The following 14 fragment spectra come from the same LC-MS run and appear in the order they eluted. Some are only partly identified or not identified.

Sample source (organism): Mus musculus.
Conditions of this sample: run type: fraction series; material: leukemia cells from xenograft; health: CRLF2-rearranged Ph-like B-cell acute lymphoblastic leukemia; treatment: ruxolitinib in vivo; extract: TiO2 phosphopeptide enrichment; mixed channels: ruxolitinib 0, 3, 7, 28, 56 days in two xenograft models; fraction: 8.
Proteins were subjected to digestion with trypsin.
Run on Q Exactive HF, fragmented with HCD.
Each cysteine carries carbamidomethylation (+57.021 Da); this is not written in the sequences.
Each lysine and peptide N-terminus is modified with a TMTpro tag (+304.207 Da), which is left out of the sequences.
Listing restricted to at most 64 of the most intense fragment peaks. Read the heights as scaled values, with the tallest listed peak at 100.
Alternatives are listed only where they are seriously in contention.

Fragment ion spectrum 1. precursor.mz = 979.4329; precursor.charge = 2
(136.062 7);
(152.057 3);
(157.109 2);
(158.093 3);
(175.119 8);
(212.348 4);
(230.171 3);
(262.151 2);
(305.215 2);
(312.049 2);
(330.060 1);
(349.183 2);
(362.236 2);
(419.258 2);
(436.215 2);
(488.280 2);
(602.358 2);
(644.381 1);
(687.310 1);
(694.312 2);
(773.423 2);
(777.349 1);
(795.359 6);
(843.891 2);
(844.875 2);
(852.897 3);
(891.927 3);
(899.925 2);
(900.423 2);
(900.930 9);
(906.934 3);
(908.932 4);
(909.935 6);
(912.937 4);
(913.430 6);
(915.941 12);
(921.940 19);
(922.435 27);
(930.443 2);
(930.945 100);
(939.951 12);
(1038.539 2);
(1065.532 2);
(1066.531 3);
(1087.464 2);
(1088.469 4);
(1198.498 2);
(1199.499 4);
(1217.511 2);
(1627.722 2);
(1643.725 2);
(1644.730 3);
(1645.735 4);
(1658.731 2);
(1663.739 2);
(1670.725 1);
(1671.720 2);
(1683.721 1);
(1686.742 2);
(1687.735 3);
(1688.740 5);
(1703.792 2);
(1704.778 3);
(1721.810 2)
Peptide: GGS[+79.9663]REYETGGGSSSSR, 0.90
Monoisotopic mass: 1956.8499 Da
Bonds covered: 9 of 15
Protein match: RNA-binding protein 15 (Rbm15, Q0VBL3)
Residues whose order the peaks leave open: S3-E5, Y6-E7, G9-S12
Annotation: y1 at 175.119 | y9 at 795.359 | y1-NH3 at 158.093 | b1 at 362.236 | b2 at 419.258 | y8 at 694.312 | p-H3PO4^2 at 930.443 | b5-H3PO4 at 773.423 | y2 at 262.151 | y3 at 349.183 | cleaved tag at 305.215 | b3-H3PO4 at 488.280 | y11 at 1087.464 | b7-H3PO4 at 1065.532 | y1-H2O at 157.109 | y4 at 436.215 | y12-H2O at 1198.498 | b4-H3PO4 at 644.381 | y9-H2O at 777.349

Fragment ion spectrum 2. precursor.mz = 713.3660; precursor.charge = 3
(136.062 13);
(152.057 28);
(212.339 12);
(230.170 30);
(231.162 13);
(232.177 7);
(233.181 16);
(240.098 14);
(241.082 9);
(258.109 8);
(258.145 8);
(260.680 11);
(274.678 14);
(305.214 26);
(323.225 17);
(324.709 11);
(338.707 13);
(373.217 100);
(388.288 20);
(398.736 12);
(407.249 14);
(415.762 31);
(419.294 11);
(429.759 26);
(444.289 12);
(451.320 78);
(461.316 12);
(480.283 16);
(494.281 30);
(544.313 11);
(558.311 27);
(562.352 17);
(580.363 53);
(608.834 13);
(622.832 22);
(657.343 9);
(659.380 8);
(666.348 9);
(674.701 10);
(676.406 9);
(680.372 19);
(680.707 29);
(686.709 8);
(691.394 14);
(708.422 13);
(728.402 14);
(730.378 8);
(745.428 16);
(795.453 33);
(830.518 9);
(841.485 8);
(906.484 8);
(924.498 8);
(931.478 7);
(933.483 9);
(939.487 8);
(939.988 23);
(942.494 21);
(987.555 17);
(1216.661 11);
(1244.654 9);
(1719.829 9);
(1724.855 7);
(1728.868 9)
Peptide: TTCPVCQELLT[+79.9663]K, 0.30; NMLWGS[+79.9663]ELNQEK isolated at M+1, 0.10
Annotation, taking the likeliest candidate: y3^2 at 373.217 | y1 at 451.320 | y5^2 at 494.281 | y6^2 at 558.311 | y4^2 at 429.759 | y5 at 987.555 | y3 at 745.428 | y3-NH3 at 728.402 | y4-NH3 at 841.485

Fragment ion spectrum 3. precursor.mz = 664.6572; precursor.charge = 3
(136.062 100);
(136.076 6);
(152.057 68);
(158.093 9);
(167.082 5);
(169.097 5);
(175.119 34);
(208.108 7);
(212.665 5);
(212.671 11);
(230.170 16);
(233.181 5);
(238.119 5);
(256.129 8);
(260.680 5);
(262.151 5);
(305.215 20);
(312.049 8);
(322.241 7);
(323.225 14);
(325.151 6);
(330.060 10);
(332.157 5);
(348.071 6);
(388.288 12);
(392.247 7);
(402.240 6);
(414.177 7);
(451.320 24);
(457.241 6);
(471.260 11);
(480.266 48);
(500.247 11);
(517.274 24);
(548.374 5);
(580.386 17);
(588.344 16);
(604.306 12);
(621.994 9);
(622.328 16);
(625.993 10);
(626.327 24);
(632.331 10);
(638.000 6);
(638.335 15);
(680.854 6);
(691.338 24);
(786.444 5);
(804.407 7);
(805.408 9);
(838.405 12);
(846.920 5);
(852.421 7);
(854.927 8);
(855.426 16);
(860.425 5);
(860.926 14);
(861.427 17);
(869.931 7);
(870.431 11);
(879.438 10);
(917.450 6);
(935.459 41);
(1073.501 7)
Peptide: RSGPTSS[+79.9663]PFSSPASSR, 0.90; RSGPTS[+79.9663]SPFSSPASSR, 0.10
Monoisotopic mass: 1990.9434 Da
Bonds covered: 8 of 15
Residues whose order the peaks leave open: R1-T5, S6-S7, P12-S14
Annotation, taking the likeliest candidate: b7-H3PO4^2 at 480.266 | y9 at 935.459 | y1 at 175.119 | y7 at 691.338 | y5 at 517.274 | cleaved tag at 305.215 | b3-NH3 at 588.344 | y8 at 838.405 | y6 at 604.306 | y5-NH3 at 500.247 | y1-NH3 at 158.093 | internal GPT at 256.129 | b5^2 at 402.240 | y9-H2O at 917.450 | internal GPT-H2O at 238.119 | y3-NH3 at 332.157 | y2 at 262.151 | b5-NH3 at 786.444

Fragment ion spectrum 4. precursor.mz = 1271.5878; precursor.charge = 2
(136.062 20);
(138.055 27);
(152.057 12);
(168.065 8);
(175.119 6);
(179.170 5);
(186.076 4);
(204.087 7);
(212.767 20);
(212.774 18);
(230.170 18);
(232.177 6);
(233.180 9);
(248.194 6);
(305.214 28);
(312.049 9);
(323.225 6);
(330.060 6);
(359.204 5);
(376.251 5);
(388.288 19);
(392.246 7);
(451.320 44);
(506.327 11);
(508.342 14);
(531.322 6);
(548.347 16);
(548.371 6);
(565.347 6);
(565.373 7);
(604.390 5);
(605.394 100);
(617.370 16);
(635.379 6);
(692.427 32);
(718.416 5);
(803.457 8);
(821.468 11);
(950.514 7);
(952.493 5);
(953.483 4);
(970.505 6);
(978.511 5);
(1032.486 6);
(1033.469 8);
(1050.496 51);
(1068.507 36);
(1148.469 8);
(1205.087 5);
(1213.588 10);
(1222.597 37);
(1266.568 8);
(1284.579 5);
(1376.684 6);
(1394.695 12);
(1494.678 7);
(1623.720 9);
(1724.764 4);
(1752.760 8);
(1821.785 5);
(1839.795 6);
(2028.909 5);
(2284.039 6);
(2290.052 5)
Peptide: SRSTCGDS[+79.9663]EVEEESPGK, 0.40; SRST[+79.9663]CGDSEVEEESPGK, 0.35; SRS[+79.9663]TCGDSEVEEESPGK, 0.25
Protein match: Bromodomain-containing protein 1 (Brd1, G5E8P1)
Annotation, taking the likeliest candidate: y3 at 605.394 | b7-H2O at 1050.496 | y1 at 451.320 | p-H3PO4^2 at 1222.597 | b7 at 1068.507 | y4 at 692.427 | cleaved tag at 305.214 | b2 at 548.347 | b3-H2O at 617.370 | y2 at 508.342 | y5 at 821.468 | b12-H3PO4 at 1623.720 | y5-H2O at 803.457 | b13-H3PO4 at 1752.760 | b9-H3PO4 at 1266.568 | b1 at 392.246 | b11-H3PO4 at 1494.678 | y6 at 950.514 | b3 at 635.379 | b14-H3PO4 at 1839.795 | y10-H3PO4 at 1376.684 | b2-NH3 at 531.322 | b4-H2O at 718.416 | b6 at 953.483

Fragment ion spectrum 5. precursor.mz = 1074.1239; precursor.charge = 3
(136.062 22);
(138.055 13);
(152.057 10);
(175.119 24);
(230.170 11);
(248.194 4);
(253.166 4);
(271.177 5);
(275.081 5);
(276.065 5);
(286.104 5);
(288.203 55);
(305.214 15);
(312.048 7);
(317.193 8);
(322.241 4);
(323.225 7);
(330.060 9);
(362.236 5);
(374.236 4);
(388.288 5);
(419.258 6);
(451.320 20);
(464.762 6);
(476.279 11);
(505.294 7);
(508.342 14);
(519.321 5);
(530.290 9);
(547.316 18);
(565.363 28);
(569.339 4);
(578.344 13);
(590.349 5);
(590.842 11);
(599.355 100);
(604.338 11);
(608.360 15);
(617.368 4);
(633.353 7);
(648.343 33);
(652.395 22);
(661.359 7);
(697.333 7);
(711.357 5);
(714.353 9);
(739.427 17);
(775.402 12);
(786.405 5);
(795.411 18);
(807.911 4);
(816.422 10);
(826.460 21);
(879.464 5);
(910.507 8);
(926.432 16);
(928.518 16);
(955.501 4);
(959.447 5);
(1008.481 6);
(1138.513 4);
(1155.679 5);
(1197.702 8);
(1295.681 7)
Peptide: GGGAGGNS[+79.9663]DSDNIDSTDCNSESSSGGK, 0.70; GGGAGGNSDS[+79.9663]DNIDSTDCNSESSSGGK, 0.15; GGGAGGNSDSDNIDSTDCNS[+79.9663]ESSSGGK, 0.05; GGGAGGNSDSDNIDS[+79.9663]TDCNSESSSGGK, 0.05
Protein match: Ankyrin repeat and KH domain containing 1 (Ankhd1, E9PUR0)
Annotation, taking the likeliest candidate: y3 at 565.363 | y4 at 652.395 | y6 at 826.460 | y1 at 451.320 | b4 at 547.316 | y5 at 739.427 | cleaved tag at 305.214 | y2 at 508.342 | b7 at 775.402 | b3 at 476.279 | b5 at 604.338 | b6 at 661.359 | b2 at 419.258 | b1 at 362.236 | a4 at 519.321 | b9-H3PO4 at 959.447 | y7 at 955.501

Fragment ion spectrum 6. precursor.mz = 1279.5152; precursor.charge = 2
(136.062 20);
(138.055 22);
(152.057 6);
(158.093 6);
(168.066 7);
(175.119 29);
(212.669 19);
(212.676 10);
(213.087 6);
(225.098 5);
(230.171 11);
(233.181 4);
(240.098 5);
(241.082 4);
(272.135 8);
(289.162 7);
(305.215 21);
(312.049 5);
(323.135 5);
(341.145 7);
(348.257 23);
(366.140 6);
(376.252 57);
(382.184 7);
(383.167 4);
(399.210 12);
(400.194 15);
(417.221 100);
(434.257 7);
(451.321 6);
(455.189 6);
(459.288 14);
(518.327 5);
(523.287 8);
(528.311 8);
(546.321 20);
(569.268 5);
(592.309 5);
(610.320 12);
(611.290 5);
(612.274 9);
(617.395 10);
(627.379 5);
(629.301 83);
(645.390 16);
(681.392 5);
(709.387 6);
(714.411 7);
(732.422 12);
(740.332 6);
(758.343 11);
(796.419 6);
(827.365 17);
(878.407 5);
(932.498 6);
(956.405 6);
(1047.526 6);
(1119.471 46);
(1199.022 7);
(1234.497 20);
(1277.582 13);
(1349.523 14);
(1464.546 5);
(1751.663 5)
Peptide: AM[+15.9949]SVSAEDDDYES[+79.9663]EPDQNR, 0.99
Monoisotopic mass: 2557.0124 Da
Bonds covered: 10 of 18
Protein match: Isoform 2 of Lysine-specific demethylase 2B (Kdm2b, Q6P1G2-2)
Residues whose order the peaks leave open: A6-S13, P15-D16
Annotation: y3 at 417.221 | y5 at 629.301 | b1 at 376.252 | y9-H3PO4 at 1119.471 | y1 at 175.119 | a1 at 348.257 | cleaved tag at 305.215 | b3-CH4SO at 546.321 | y10-H3PO4 at 1234.497 | y7-H3PO4 at 827.365 | b4-CH4SO at 645.390 | y3-NH3 at 400.194 | y11-H3PO4 at 1349.523 | b2-CH4SO at 459.288 | b10-CH4SO at 1277.582 | y3-H2O at 399.210 | b5-CH4SO at 732.422 | b3 at 610.320 | y6 at 758.343 | y5-NH3 at 612.274 | y2-NH3 at 272.135 | b2 at 523.287 | internal PDQ at 341.145 | y2 at 289.162 | y8-H3PO4 at 956.405 | internal PDQN at 455.189 | b7-CH4SO at 932.498 | y1-NH3 at 158.093 | b4 at 709.387 | b8-CH4SO at 1047.526 | b5 at 796.419 | y6-H2O at 740.332 | internal PD at 213.087 | b3-H2O at 592.309 | y12-H3PO4 at 1464.546 | y15-H3PO4 at 1751.663 | a4 at 681.392 | y5-H2O at 611.290

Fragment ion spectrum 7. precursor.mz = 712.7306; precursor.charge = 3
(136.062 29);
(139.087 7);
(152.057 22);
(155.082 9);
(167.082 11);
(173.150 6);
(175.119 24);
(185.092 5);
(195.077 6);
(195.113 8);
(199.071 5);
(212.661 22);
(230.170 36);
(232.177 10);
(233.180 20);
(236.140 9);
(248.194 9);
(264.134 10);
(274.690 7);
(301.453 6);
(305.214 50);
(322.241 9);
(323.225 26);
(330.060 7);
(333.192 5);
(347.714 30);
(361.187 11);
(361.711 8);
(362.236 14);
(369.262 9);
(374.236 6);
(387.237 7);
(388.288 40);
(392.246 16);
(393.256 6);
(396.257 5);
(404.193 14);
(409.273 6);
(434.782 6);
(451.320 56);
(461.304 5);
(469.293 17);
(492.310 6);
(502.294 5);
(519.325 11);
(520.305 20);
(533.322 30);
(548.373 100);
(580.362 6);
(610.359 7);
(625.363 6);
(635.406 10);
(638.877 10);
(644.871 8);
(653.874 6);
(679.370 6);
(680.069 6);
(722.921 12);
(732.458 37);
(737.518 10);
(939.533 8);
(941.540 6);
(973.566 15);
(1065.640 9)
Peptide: KMS[+79.9663]QPGSPSPK, 0.99
Monoisotopic mass: 2135.1632 Da
Bonds covered: 7 of 10
Protein match: Chromodomain-helicase-DNA-binding protein 4 (Chd4, Q6PDQ2)
Residues whose order the peaks leave open: S3-Q4, P5-S7
Annotation: y2 at 548.373 | y1 at 451.320 | cleaved tag at 305.214 | y4 at 732.458 | b4-H3PO4^2 at 533.322 | b3-H3PO4^2 at 469.293 | y7 at 973.566 | y3 at 635.406 | b1 at 737.518 | b4-H3PO4 at 1065.640 | b1^2 at 369.262 | y2^2 at 274.690 | b6-H3PO4^2 at 610.359 | b2^2 at 434.782 | b7-H3PO4^2 at 653.874 | p-H3PO4^3 at 680.069

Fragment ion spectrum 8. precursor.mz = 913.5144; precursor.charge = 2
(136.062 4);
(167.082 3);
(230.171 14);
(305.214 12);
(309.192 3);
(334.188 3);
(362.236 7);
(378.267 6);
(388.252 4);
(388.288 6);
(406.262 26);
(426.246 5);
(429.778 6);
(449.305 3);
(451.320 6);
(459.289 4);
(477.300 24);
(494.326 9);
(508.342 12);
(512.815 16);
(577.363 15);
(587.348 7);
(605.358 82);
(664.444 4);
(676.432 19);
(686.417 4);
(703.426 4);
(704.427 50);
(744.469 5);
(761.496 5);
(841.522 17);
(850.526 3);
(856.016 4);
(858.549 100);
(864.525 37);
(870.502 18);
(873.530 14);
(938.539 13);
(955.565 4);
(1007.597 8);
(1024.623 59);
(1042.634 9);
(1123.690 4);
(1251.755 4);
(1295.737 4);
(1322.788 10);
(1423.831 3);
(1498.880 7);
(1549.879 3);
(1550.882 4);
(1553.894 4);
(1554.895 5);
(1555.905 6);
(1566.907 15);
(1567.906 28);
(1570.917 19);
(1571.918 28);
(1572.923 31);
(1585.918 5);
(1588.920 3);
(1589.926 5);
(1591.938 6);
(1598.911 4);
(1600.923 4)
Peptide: TAQVPS[+79.9663]PPRGK, 0.99
Monoisotopic mass: 1825.0108 Da
Bonds covered: 9 of 10
Protein match: Apoptotic chromatin condensation inducer in the nucleus (Acin1, Q9JIX8)
Residues whose order the peaks leave open: P5-S6
Annotation: y5 at 858.549 | b3 at 605.358 | y7-H3PO4 at 1024.623 | b4 at 704.427 | p-H3PO4^2 at 864.525 | b1 at 406.262 | b2 at 477.300 | a4 at 676.432 | b6-H3PO4 at 870.502 | y5-NH3 at 841.522 | y7-H3PO4^2 at 512.815 | a3 at 577.363 | y2 at 508.342 | cleaved tag at 305.214 | y10-H3PO4 at 1322.788 | b3-H2O at 587.348 | y5^2 at 429.778 | y1 at 451.320 | a1 at 378.267 | y4 at 761.496 | y4-NH3 at 744.469 | b2-H2O at 459.289 | b4-H2O at 686.417 | y9-H3PO4 at 1251.755 | y3 at 664.444 | y8-H3PO4 at 1123.690 | a2 at 449.305

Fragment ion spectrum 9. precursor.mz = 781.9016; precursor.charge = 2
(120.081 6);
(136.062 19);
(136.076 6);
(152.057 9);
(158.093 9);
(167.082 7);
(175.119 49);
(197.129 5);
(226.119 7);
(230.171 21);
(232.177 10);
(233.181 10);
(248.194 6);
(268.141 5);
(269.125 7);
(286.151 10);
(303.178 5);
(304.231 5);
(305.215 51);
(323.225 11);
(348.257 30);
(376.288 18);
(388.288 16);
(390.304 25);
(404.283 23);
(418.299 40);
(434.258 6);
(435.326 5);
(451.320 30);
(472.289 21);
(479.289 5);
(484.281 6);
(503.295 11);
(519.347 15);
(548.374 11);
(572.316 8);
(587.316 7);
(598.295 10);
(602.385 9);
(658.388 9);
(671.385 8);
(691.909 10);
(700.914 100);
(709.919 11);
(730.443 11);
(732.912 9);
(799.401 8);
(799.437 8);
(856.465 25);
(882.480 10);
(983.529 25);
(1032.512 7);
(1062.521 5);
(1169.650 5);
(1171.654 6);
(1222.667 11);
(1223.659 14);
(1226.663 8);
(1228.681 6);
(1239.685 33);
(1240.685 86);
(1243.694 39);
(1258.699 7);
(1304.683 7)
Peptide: LTM[+15.9949]QVS[+79.9663]SLQR, 0.95
Monoisotopic mass: 1561.7860 Da
Bonds covered: 5 of 9
Protein match: Protein DEK (Dek, Q7TNV0)
Residues whose order the peaks leave open: M3-S6, S7-L8
Annotation: cleaved tag at 305.215 | y1 at 175.119 | b1 at 418.299 | a1 at 390.304 | b2 at 519.347 | y4 at 503.295 | b4-CH4SO at 730.443 | y2-NH3 at 286.151 | y1-NH3 at 158.093 | p-H3PO4^2 at 732.912 | b3-CH4SO at 602.385 | y6-H3PO4 at 671.385 | y5-H3PO4 at 572.316 | y7-H3PO4 at 799.437 | y2 at 303.178

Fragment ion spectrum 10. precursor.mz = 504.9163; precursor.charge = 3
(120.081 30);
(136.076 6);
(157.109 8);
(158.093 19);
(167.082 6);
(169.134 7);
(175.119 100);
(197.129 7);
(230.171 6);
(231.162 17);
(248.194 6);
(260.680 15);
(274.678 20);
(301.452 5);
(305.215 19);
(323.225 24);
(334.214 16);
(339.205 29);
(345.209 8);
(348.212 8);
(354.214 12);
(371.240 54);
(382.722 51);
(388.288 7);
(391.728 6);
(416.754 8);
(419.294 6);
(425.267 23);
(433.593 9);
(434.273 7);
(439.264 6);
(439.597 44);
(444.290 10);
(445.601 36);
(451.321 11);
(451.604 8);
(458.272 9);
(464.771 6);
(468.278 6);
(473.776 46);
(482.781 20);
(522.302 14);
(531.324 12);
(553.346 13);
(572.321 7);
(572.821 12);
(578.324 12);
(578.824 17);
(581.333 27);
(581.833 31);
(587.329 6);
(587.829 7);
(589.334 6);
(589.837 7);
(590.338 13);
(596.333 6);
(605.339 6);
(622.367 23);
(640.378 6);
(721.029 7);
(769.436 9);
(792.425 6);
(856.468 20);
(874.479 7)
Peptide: RSFS[+79.9663]IS[+79.9663]PVR, 0.85; RS[+79.9663]FSIS[+79.9663]PVR, 0.15
Monoisotopic mass: 1511.7223 Da
Bonds covered: 5 of 8
Protein match: Protein SON (Son, Q9QX47)
Residues whose order the peaks leave open: S4-S6, P7-V8
Annotation, taking the likeliest candidate: y1 at 175.119 | y3 at 371.240 | b4-H3PO4^2 at 382.722 | F immonium at 120.081 | b3-H2O^2 at 339.205 | b2^2 at 274.678 | cleaved tag at 305.215 | y1-NH3 at 158.093 | b1^2 at 231.162 | y5-H3PO4 at 553.346 | b2-NH3 at 531.324 | y3-NH3 at 354.214 | b3^2 at 348.212 | y1-H2O at 157.109 | b5-H3PO4^2 at 439.264

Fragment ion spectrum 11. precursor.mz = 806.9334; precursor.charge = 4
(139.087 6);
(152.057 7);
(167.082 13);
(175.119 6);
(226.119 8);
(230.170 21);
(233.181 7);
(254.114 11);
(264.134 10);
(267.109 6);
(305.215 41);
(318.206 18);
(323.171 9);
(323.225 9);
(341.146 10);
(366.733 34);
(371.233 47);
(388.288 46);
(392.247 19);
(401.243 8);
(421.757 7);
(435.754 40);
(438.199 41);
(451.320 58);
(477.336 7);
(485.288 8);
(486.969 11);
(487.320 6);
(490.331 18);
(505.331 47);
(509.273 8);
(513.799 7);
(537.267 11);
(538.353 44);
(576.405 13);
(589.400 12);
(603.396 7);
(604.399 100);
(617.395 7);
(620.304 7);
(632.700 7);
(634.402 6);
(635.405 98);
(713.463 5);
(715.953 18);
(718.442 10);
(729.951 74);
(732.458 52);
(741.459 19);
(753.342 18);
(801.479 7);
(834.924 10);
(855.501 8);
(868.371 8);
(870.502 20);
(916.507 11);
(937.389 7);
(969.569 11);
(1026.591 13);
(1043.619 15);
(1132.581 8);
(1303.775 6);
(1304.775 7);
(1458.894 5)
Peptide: SLVHEVGKPPQDVTDDS[+79.9663]PPSK, 0.98
Monoisotopic mass: 3223.6948 Da
Bonds covered: 13 of 20
Protein match: Msx2-interacting protein (Spen, Q62504)
Residues whose order the peaks leave open: P9-D12, V13-S17
Annotation: b3 at 604.399 | y3 at 635.405 | b8^2 at 729.951 | y1 at 451.320 | y4 at 732.458 | b2 at 505.331 | b4^2 at 371.233 | y2 at 538.353 | cleaved tag at 305.215 | internal PPQD at 438.199 | b5^2 at 435.754 | y4^2 at 366.733 | b5 at 870.502 | b1 at 392.247 | b4 at 741.459 | y3^2 at 318.206 | internal GK at 490.331 | a3 at 576.405 | b7 at 1026.591 | internal VGK at 589.400 | b6 at 969.569 | internal PPQDV at 537.267 | y6-H3PO4 at 916.507 | b8^3 at 486.969 | internal EVGK at 718.442 | internal PQD at 341.146 | y13-H3PO4^2 at 834.924 | internal PPQ at 323.171 | y5-H3PO4^2 at 401.243 | y8-H3PO4 at 1132.581 | b6^2 at 485.288 | internal PQ at 226.119 | y5-H3PO4 at 801.479 | a2 at 477.336 | y3-H2O at 617.395 | b12^3 at 632.700 | b7^2 at 513.799 | internal HE at 267.109 | b2-H2O at 487.320 | b8 at 1458.894 | a4 at 713.463

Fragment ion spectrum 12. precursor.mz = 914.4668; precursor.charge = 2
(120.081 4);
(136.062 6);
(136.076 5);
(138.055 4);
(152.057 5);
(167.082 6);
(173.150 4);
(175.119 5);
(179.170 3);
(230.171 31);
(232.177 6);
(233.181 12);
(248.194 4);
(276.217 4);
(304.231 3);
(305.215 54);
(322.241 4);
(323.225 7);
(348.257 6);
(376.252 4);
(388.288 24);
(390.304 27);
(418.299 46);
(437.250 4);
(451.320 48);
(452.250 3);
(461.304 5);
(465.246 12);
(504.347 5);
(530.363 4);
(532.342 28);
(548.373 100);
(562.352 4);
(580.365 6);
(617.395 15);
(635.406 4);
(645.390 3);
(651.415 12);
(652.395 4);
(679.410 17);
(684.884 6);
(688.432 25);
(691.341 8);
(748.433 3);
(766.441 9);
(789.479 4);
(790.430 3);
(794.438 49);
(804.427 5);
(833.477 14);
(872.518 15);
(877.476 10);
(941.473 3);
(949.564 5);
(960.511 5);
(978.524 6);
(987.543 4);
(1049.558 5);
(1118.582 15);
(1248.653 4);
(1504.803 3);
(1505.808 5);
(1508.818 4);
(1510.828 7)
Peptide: LNFDM[+15.9949]TAS[+79.9663]PK, 0.90; LNFDM[+15.9949]T[+79.9663]ASPK, 0.10
Monoisotopic mass: 1826.9135 Da
Bonds covered: 7 of 9
Protein match: Protein kinase C binding protein 1 (Zmynd8, Q80Y82)
Residues whose order the peaks leave open: T6-S8
Annotation, taking the likeliest candidate: y2 at 548.373 | cleaved tag at 305.215 | b4 at 794.438 | y1 at 451.320 | b1 at 418.299 | b2 at 532.342 | a1 at 390.304 | y4-H3PO4 at 688.432 | b3 at 679.410 | y3-H3PO4 at 617.395 | a3 at 651.415 | b5-CH4SO at 877.476 | a4 at 766.441 | b6-CH4SO at 978.524 | a2 at 504.347 | b7-CH4SO at 1049.558 | F immonium at 120.081 | y2-H2O at 530.363 | y5-H3PO4 at 789.479 | b5 at 941.473

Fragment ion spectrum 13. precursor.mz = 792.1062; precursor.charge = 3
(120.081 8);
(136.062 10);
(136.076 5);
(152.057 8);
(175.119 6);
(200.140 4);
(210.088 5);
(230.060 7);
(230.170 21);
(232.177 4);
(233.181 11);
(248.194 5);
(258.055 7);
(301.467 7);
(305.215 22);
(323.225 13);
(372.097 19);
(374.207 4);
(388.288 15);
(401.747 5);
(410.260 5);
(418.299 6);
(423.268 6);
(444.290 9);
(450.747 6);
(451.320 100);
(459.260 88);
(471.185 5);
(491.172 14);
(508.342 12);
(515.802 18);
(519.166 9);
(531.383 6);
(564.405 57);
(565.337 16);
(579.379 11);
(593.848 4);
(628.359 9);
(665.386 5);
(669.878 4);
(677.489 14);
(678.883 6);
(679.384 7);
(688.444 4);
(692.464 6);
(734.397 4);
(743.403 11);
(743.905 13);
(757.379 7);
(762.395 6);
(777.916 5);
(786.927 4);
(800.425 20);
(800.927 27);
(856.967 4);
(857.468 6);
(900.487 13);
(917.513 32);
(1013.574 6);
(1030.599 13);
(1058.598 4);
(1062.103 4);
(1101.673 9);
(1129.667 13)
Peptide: RLNNDLVGS[+79.9663]TENLLK, 0.85; RLNNDLVGST[+79.9663]ENLLK, 0.10
Monoisotopic mass: 2373.2914 Da
Bonds covered: 9 of 14
Protein match: Macoilin (Maco1, Q7TQE6)
Residues whose order the peaks leave open: R1-N3, S9-N12
Annotation, taking the likeliest candidate: y1 at 451.320 | b5^2 at 459.260 | y2 at 564.405 | b5 at 917.513 | b12-H3PO4^2 13C at 800.927 | cleaved tag at 305.215 | b12-H3PO4^2 at 800.425 | b6^2 at 515.802 | b7^2 at 565.337 | y3 at 677.489 | b11-H3PO4^2 13C at 743.905 | b7 at 1129.667 | b5-NH3 at 900.487 | b6 at 1030.599 | b11-H3PO4^2 at 743.403 | b9-H3PO4^2 at 628.359 | a7 at 1101.673 | b10-H3PO4^2 13C at 679.384 | b6-NH3 at 1013.574 | b13-H3PO4^2 13C at 857.468 | b5-NH3^2 at 450.747 | b10-H3PO4^2 at 678.883 | b4^2 at 401.747 | y11-H2O^2 at 777.916 | b13-H3PO4^2 at 856.967 | b3 at 688.444 | b8^2 at 593.848

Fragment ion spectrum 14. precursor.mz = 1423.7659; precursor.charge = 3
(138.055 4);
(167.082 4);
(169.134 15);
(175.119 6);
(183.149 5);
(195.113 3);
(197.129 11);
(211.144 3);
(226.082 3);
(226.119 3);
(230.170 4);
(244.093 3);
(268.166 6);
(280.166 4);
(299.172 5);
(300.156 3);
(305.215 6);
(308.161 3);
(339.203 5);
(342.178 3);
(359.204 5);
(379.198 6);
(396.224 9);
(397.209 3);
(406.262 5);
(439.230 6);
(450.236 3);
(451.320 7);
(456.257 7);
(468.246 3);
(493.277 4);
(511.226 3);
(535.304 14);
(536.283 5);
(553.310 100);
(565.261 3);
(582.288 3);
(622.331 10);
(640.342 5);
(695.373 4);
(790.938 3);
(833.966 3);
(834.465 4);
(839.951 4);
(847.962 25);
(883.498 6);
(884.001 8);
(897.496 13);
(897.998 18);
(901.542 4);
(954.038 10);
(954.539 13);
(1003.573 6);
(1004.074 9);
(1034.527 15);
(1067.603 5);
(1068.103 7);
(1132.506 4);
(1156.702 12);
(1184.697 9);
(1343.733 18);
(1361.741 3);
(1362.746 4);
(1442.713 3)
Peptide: TEPLRPSVPQNGNVLVQPVAAENIPVIPLSDS[+79.9663]PPPSR, 0.60; TEPLRPSVPQNGNVLVQPVAAENIPVIPLS[+79.9663]DSPPPSR, 0.30
Protein match: NK-tumor recognition protein (Nktr, P30415)
Annotation, taking the likeliest candidate: y5 at 553.310 | b13^2 at 847.962 | y13-H3PO4 at 1343.733 | b14^2 13C at 897.998 | y10-H3PO4 at 1034.527 | internal VP-CO at 169.134 | b2 at 535.304 | b14^2 at 897.496 | b15^2 13C at 954.539 | a8 at 1156.702 | internal VP at 197.129 | y6-H3PO4 at 622.331 | b15^2 at 954.038 | internal QPVA at 396.224 | b8 at 1184.697 | b16^2 13C at 1004.074 | y4 at 456.257 | b17^2 13C at 1068.103 | b16^2 at 1003.573 | y1 at 175.119 | internal PVA at 268.166 | internal PPPS at 379.198 | cleaved tag at 305.215 | y4-NH3 at 439.230 | b1 at 406.262 | internal PL-CO at 183.149 | y3 at 359.204 | b17^2 at 1067.603 | y5-NH3 at 536.283 | internal PVAA at 339.203 | b5 at 901.542 | y10 at 1132.506 | internal PQ at 226.119 | internal PVAAEN at 582.288 | y3-NH3 at 342.178 | internal PVAAE at 468.246 | internal PQNGN at 511.226 | internal PP at 195.113 | internal PL at 211.144 | internal EN at 244.093 | internal EN-H2O at 226.082 | b12^2 at 790.938